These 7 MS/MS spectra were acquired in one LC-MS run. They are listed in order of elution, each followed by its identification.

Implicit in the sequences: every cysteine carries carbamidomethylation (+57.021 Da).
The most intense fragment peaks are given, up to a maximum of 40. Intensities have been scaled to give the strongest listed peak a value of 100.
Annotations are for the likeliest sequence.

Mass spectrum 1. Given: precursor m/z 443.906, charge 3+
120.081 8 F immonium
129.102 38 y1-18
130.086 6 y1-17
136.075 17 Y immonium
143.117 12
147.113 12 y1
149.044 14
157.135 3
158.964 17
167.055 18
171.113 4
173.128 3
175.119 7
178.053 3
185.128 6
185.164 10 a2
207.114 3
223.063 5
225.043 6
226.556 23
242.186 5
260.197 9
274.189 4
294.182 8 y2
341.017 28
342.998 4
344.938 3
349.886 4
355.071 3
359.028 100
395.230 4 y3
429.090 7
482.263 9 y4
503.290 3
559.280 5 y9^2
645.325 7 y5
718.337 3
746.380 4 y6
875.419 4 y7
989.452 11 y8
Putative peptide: VLKNETYSTFK (0.99)
Elemental formula: C61H96N14O19; Theoretical neutral mass: 1328.6976 Da; Bonds covered: 9 of 10; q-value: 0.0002

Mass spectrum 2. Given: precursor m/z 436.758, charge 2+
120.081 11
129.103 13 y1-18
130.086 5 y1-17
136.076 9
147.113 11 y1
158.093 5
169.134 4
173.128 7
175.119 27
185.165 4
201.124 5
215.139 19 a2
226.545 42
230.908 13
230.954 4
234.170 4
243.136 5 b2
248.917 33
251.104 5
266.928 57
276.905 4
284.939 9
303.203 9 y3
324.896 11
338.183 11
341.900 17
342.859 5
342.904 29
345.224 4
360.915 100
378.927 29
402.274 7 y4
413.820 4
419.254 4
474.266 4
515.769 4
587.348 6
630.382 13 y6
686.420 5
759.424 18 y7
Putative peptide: LEEVVGVK (0.99)
Elemental formula: C39H69N9O13; Theoretical neutral mass: 871.5015 Da; Bonds covered: 5 of 7; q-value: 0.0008; Source protein: phosphomevalonate kinase (FOMPIDRAFT_62407, S8DT25)

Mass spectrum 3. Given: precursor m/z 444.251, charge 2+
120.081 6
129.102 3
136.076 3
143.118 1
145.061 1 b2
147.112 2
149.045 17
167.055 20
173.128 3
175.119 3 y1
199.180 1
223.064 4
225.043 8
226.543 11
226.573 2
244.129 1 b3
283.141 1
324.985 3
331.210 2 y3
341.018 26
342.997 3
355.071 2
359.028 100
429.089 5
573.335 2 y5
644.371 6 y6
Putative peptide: SGVAEIVGR (0.90)
Elemental formula: C37H66N12O13; Theoretical neutral mass: 886.4872 Da; Bonds covered: 5 of 8; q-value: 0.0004

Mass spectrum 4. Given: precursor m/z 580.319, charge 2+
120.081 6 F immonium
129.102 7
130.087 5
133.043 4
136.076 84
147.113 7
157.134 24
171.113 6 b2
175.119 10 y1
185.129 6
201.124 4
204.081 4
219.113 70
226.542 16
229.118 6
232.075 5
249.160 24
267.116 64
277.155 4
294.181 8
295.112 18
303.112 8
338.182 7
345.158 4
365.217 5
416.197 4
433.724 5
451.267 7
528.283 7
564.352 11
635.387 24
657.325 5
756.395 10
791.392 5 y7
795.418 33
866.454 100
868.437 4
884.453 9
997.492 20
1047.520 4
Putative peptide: AVVVGSPPMFR (0.90)
Elemental formula: C53H86N14O13S; Theoretical neutral mass: 1158.6219 Da; Bonds covered: 3 of 10; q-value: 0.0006; Source protein: NAD binding dehydrogenase (FOMPIDRAFT_1021223, S8ETQ8)
Probably co-isolated: YMACALLYR (2+, m/z 580.78): b2 295.11, y2 338.18, y3 451.27, y4 564.35, y5 635.39, y6 795.42, y7 866.45, y8 997.49

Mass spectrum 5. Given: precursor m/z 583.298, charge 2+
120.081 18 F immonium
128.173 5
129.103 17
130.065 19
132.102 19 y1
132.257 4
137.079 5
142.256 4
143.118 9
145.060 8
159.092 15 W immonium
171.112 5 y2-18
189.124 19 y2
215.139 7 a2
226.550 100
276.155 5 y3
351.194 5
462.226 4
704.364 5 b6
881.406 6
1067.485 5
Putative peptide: IEKGFEWSGL (0.90)
Elemental formula: C55H80N12O16; Theoretical neutral mass: 1164.5815 Da; Bonds covered: 4 of 9; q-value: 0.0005; Source protein: beta-glucosidase (DAEQUDRAFT_752019, A0A165N9C9)

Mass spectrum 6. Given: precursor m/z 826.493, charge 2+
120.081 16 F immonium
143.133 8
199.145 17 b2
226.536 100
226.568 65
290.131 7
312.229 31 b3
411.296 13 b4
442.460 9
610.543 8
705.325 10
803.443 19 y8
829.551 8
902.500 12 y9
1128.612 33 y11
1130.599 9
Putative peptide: VVIVIPEVPGFAGQVK (0.90)
Elemental formula: C79H130N18O20; Theoretical neutral mass: 1650.9709 Da; Bonds covered: 6 of 15; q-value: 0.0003

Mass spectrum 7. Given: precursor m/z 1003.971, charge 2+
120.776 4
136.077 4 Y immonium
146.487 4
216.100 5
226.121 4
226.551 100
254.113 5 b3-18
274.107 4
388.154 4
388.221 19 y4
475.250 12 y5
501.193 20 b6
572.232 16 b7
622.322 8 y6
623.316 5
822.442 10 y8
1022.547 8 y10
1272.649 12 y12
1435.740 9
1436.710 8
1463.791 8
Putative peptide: [+42.0106]-ASADGGAYSYSLTVFSPSGK (0.90)
Elemental formula: C89H131N21O32; Theoretical neutral mass: 2005.9269 Da; Bonds covered: 8 of 19; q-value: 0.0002

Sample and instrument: Material from Fomitopsis pinicola was analysed. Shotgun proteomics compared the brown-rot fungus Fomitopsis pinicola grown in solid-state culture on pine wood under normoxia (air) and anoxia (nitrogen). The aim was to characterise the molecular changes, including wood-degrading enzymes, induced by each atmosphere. The proteins were cleaved with trypsin. Data were collected on Orbitrap Exploris 480.